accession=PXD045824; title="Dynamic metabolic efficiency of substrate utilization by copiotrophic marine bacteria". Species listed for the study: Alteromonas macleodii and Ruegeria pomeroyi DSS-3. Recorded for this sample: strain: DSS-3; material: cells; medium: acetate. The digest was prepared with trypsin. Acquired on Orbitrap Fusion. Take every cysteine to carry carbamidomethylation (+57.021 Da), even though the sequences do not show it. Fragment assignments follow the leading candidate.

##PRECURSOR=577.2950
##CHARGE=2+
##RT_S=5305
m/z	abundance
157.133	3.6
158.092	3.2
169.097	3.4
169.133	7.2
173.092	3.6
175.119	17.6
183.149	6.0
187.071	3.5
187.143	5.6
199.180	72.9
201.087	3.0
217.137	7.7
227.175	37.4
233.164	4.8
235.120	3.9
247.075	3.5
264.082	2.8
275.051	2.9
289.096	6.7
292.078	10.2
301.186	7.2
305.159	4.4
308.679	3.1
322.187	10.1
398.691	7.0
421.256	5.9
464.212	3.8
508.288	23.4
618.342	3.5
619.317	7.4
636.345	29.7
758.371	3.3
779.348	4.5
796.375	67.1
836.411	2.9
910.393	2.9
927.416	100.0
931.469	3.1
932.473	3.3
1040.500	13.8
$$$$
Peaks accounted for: 158.092: y1-NH3, 175.119: y1, 199.180: a2, 227.175: b2, 264.082: internal MC-CO, 289.096: internal CQ, 292.078: internal MC, 305.159: y2-NH3, 322.187: y2, 398.691: y6(2+), 421.256: y3, 464.212: y7(2+), 508.288: y4, 619.317: y5-NH3, 636.345: y5, 779.348: y6-NH3, 796.375: y6, 910.393: y7-NH3, 927.416: y7, 1040.500: y8
Rank 1: LLMCQSVFR
Confidence: very strong
PTMs: only the fixed ones; Molecular formula: C50H84N14O13S2; Calculated mass: 1152.5784 Da; Precursor error: -2.5 ppm; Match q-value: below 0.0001; Taxon: Ruegeria pomeroyi